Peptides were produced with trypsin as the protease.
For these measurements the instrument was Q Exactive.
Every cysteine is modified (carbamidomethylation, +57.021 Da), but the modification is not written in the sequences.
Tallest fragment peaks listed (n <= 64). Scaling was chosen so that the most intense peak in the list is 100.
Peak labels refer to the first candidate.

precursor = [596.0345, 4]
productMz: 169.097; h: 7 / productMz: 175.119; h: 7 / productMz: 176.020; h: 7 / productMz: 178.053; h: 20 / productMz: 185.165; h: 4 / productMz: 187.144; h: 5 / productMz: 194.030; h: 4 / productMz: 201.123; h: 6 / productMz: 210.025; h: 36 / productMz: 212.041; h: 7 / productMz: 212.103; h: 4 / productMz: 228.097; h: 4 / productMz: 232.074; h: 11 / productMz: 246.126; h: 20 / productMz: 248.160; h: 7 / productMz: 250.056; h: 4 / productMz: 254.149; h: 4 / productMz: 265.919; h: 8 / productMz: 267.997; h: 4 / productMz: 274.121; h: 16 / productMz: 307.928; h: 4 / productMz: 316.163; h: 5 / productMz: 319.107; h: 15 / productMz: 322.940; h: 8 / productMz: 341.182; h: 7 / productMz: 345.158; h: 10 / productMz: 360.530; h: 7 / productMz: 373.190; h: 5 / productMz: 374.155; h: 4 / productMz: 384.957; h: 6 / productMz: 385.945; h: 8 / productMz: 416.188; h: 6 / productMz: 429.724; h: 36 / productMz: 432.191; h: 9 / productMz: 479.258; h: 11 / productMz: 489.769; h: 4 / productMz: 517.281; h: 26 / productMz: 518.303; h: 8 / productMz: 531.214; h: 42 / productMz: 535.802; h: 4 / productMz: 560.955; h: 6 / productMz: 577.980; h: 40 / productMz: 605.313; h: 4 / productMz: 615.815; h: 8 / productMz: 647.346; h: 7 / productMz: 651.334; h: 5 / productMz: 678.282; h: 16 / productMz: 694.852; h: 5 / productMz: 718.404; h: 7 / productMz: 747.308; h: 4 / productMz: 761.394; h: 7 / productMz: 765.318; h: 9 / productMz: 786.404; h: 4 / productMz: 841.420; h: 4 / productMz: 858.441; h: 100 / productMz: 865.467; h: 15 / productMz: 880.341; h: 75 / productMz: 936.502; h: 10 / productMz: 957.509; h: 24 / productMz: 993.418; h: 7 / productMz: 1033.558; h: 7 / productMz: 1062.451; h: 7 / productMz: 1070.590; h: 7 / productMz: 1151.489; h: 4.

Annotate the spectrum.
175.12 y(1), 201.12 int LS, 212.10 int PN, 232.07 int AC, 246.13 int CI-CO, 274.12 int CI, 319.11 int SAC, 345.16 int ACI, 373.19 int CIV, 374.16 b(7)-H2O^2, 416.19 b(4), 429.72 y(8)^2, 432.19 int LSAC, 479.26 y(9)^2, 518.30 y(5), 531.21 b(5), 535.80 y(10)^2, 615.82 y(11)^2, 647.35 y(6), 651.33 y(12)^2, 678.28 b(6), 694.85 y(13)^2, 747.31 b(7)-H2O, 761.39 y(7), 765.32 b(7), 841.42 y(8)-NH3, 858.44 y(8), 880.34 b(8), 957.51 y(9), 993.42 b(9), 1062.45 b(10)-H2O, 1070.59 y(10), 1151.49 b(11)

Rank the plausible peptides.
RGSDDFSDLSACIVPNESAGKR
Certainty: 99%